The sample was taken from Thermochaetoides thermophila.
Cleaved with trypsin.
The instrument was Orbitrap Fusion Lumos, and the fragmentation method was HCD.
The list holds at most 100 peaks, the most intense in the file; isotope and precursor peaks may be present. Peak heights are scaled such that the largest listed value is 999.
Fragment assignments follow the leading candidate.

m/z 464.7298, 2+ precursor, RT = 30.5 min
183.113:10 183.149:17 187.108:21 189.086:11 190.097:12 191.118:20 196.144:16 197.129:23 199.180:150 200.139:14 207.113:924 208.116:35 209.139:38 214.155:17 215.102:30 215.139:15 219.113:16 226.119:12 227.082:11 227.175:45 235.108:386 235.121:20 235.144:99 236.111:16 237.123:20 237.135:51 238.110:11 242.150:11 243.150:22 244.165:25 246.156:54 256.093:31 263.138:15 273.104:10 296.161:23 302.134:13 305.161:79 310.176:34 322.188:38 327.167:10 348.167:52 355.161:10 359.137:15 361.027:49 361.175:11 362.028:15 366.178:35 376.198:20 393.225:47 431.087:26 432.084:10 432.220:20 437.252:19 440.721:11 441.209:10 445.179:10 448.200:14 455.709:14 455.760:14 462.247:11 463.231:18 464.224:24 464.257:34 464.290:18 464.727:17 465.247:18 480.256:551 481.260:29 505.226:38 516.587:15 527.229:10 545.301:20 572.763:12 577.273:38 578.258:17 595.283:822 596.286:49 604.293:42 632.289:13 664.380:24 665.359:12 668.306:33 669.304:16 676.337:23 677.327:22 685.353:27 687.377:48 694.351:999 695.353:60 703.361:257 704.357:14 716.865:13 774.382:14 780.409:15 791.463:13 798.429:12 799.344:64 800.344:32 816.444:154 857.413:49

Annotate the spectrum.
694.351 y6, 207.113 a2, 595.283 y5, 480.256 y4, 235.108 b2, 235.144 YV-CO internal, 305.161 y2-NH3, 695.353 y6 isotope, 596.286 y5 isotope, 857.413 y7, 393.225 y3, 322.188 y2, 577.273 y5-H2O, 208.116 a2 isotope, 215.102 VD internal, 481.260 y4 isotope, 676.337 y6-H2O, 677.327 y6-NH3, 187.108 VD-CO internal, 376.198 y3-NH3, 191.118 AF-CO internal, 578.258 y5-NH3, 464.727 p^2+, 219.113 AF internal, 236.111 b2 isotope, 263.138 YV internal, 302.134 VDS internal, 462.247 y4-H2O

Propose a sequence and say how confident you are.
AYVDSAFR
ID confidence: high

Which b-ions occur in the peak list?
b2.